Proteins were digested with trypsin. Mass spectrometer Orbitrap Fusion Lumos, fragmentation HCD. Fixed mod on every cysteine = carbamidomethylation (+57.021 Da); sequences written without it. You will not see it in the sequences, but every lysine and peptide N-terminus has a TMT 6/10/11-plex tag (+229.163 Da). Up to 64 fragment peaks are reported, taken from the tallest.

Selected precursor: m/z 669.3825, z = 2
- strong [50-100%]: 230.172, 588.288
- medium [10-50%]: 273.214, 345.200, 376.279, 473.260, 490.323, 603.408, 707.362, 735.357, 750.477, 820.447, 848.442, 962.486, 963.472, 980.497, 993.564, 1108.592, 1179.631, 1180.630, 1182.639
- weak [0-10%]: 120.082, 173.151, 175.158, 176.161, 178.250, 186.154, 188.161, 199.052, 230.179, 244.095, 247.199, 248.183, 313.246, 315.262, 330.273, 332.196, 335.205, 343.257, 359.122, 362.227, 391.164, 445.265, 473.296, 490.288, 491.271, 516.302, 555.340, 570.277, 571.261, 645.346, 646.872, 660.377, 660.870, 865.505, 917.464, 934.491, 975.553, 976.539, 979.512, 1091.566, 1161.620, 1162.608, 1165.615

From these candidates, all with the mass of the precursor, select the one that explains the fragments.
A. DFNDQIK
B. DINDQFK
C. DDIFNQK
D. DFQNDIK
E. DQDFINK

Best fit: E
For the b and y ions, the match counts are 4 for A, 4 for B, 4 for C, 4 for D and 12 for E.

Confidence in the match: near certain, 99%
Interpreted peaks: 376.28 [y1] | 490.32 [y2] | 603.41 [y3] | 750.48 [y4] | 865.51 [y5] | 993.56 [y6] | 345.20 [b1] | 473.26 [b2] | 588.29 [b3] | 735.36 [b4] | 848.44 [b5] | 962.49 [b6] | 473.30 [y2-17] | 975.55 [y6-18] | 976.54 [y6-17] | 570.28 [b3-18] | 571.26 [b3-17] | 445.27 [a2] | 707.36 [a4] | 820.45 [a5] | 934.49 [a6] | 660.38 [precursor-18^2] | 660.87 [precursor-17^2] | 244.10 [internal QD] | 391.16 [internal QDF] | 120.08 [immonium F] | 230.17 [cleaved tag]